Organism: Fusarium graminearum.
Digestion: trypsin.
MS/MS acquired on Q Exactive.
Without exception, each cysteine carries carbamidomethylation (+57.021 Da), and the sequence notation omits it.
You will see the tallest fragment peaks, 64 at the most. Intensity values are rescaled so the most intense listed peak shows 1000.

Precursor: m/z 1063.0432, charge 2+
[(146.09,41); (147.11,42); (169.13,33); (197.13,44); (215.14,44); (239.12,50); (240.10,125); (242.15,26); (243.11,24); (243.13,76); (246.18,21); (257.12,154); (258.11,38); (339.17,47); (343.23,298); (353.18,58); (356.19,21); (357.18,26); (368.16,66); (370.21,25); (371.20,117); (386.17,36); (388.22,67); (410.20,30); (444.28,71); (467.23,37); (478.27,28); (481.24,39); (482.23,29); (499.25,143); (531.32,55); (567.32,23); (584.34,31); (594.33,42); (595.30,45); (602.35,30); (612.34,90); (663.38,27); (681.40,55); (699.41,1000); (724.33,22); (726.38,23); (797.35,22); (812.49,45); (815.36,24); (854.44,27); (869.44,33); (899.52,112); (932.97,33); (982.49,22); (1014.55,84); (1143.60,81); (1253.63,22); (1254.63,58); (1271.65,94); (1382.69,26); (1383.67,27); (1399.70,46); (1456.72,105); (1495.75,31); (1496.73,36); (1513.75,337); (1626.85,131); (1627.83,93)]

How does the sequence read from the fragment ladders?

For precursor m/z 1063.0432 and charge 2+: neutral mass 2124.072 Da.

Here is the y series, read from the C-terminus and starting from water plus a proton (19.018):
y1 147.11: +128.09 = K
y2 246.18: +99.07 = V
y3 343.23: +97.05 = P
y4 444.28: +101.05 = T
y5 531.32: +87.04 = S
y6 602.35: +71.03 = A
y7 699.41: +97.06 = P
y8 812.49: +113.08 = L/I
y9 899.52: +87.03 = S
y10 1014.55: +115.03 = D
y11 1143.60: +129.05 = E
y12 1271.65: +128.05 = Q
y14 1456.72: +185.07 = maybe A + N, or G + Q; order not shown
y15 1513.75: +57.03 = G
y16 1626.85: +113.10 = L/I
From the final y ion to the full peptide (MH+): 498.23 = an unassigned stretch

The b series is read from the N-terminus and starts from a proton (1.007):
b2 243.13: +242.12 = maybe E + L/I, or K + N; order not shown
b3 371.20: +128.07 = Q
b4 499.25: +128.05 = Q
b5 612.34: +113.09 = L/I
b? 726.38: +114.04 = tentatively N, or G + G
b? 854.44: +128.06 = Q
b? 982.49: +128.05 = Q

Joining the ladders at b 726.38 and y 1456.72: 57.01 = G

From these steps alone: [gap 242.12]QQLGGQQEDSLPASTPVK. Leu and Ile weigh the same, so both are written L.

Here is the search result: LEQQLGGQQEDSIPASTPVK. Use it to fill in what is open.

LE accounts for the 242.12 gap (calc. 242.127).
Calculated mass 2124.070 Da; observed 2124.072 Da.

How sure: 0.99
Labelled peaks: 147.11 [y1]; 169.13 [int(PV-CO)]; 197.13 [int(PV)]; 215.14 [a2]; 240.10 [int(EQ-H2O)]; 242.15 [int(QL)]; 243.11 [int(GGQ)]; 243.13 [b2]; 246.18 [y2]; 257.12 [int(QQ)]; 258.11 [int(EQ)]; 343.23 [y3]; 353.18 [b3-H2O]; 356.19 [int(QLGG)]; 357.18 [int(PAST)]; 368.16 [int(EQQ-H2O)]; 370.21 [int(QQL)]; 371.20 [b3]; 386.17 [int(EQQ)]; 444.28 [y4]; 481.24 [b4-H2O]; 482.23 [b4-NH3]; 499.25 [b4]; 531.32 [y5]; 584.34 [y6-H2O]; 594.33 [b5-H2O]; 602.35 [y6]; 612.34 [b5]; 681.40 [y7-H2O]; 699.41 [y7]; 726.38 [b7]; 812.49 [y8]; 854.44 [b8]; 869.44 [y17-NH3(2+)]; 899.52 [y9]; 932.97 [y18-H2O(2+)]; 982.49 [b9]; 1014.55 [y10]; 1143.60 [y11]; 1254.63 [y12-NH3]; 1271.65 [y12]; 1382.69 [y13-NH3]; 1456.72 [y14]; 1495.75 [y15-H2O]; 1496.73 [y15-NH3]; 1513.75 [y15]; 1626.85 [y16]